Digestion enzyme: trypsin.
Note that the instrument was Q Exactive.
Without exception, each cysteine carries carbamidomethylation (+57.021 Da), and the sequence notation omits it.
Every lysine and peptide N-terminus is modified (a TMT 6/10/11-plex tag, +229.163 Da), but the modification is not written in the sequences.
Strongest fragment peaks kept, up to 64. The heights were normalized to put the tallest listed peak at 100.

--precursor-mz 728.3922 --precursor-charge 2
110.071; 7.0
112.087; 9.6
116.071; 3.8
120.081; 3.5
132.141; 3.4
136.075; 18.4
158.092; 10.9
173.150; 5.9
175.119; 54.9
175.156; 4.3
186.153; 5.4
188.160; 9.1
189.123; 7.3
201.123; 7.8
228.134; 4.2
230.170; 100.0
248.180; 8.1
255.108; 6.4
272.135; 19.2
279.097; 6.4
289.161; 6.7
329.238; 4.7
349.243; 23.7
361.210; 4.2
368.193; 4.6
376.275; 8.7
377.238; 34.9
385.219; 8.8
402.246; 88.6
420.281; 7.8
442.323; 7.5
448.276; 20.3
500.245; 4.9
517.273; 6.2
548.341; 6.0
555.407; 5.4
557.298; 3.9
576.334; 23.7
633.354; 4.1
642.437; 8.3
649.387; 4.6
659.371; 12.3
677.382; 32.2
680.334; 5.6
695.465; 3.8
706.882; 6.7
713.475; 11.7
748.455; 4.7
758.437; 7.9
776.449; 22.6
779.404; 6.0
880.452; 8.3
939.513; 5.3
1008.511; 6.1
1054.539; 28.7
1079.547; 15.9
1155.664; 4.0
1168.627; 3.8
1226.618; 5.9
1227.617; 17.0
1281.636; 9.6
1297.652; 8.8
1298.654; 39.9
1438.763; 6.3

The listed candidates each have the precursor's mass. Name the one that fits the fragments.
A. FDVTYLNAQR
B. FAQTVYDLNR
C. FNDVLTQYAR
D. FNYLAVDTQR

Answer: B
The counts of b and y ions that match are 3 for A, 16 for B, 3 for C and 3 for D.

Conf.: 0.99
Interpreted peaks:
ion	m/z
imm(R-17)	112.087
imm(F)	120.081
imm(Y)	136.075
y1-17	158.092
y1	175.119
internal TV	201.123
internal LN	228.134
whole tag	230.170
y2-17	272.135
internal YD	279.097
y2	289.161
a1	349.243
b1	377.238
y3-17	385.219
y3	402.246
a2	420.281
b2	448.276
y4-17	500.245
y4	517.273
a3	548.341
b3	576.334
a4	649.387
b4-18	659.371
b4	677.382
y5	680.334
a5	748.455
b5-18	758.437
b5	776.449
y6	779.404
y7	880.452
b6	939.513
y8	1008.511
b7	1054.539
y9	1079.547